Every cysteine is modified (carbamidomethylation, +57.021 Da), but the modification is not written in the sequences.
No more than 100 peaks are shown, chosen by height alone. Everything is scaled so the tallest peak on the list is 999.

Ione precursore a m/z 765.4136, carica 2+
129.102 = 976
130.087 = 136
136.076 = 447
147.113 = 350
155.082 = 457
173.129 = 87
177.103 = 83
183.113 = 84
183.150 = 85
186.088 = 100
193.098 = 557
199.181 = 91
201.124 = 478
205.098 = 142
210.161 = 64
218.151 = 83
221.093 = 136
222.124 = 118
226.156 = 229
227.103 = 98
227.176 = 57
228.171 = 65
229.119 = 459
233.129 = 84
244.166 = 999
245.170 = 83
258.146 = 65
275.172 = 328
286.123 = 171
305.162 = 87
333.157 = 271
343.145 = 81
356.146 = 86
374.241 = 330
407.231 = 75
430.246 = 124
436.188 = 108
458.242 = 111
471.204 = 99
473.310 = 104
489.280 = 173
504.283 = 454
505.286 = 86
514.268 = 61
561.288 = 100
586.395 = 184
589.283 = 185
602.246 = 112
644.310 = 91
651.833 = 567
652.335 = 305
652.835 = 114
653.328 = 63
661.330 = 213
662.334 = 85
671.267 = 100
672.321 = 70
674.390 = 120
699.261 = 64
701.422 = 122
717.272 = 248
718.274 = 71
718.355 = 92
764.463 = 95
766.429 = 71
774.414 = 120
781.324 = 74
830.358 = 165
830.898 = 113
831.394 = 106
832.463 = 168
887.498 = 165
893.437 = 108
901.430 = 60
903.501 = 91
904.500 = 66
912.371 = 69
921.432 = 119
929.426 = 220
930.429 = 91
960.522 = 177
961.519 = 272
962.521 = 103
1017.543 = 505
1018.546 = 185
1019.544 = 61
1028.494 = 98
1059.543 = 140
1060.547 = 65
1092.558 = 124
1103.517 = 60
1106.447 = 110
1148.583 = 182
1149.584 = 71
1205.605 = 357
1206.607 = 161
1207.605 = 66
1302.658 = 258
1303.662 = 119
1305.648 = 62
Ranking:
1. KVPGMGGAMDLVVGAK [0.99]
Theoretical neutral mass: 1528.8106 Da | Protein: 3-oxoacid CoA-transferase, B subunit (dxnH2, D5RCS1) | Observed mass: 1528.813 Da | Residues the ladder does not order: K1-V2
Interpreted peaks: y1 = 147.113, y2 = 218.151, y3 = 275.172, y4 = 374.241, y5 = 473.310, y6 = 586.395, y7 = 701.422, y8 = 832.463, y9 = 903.501, y10 = 960.522, y11 = 1017.543, y12 = 1148.583, y13 = 1205.605, y14 = 1302.658, y14^2 = 651.833, b2 = 228.171, y1-18 = 129.102, y1-17 = 130.087, y2-17 = 201.124, y3-17 = 258.146, b2-18 = 210.161, internal GGA = 186.088, internal PGM = 286.123, internal PGMG = 343.145, internal PGMGGA = 471.204, y14^2 13C = 652.335, y14^2 13C2 = 652.835, y9 13C = 904.500, y11 13C = 1018.546, y11 13C2 = 1019.544, y12 13C = 1149.584, y13 13C = 1206.607, y13 13C2 = 1207.605, y14 13C = 1303.662

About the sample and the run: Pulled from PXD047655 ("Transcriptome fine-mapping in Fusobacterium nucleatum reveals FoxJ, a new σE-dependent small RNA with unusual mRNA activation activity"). Source species: Fusobacterium nucleatum subsp. nucleatum ATCC 23726. Conditions of this sample: strain: ATCC 23726; material: cells; genome: NZ_CP028109.1. Digest: trypsin. Mass spectrometer Orbitrap Fusion, fragmentation HCD.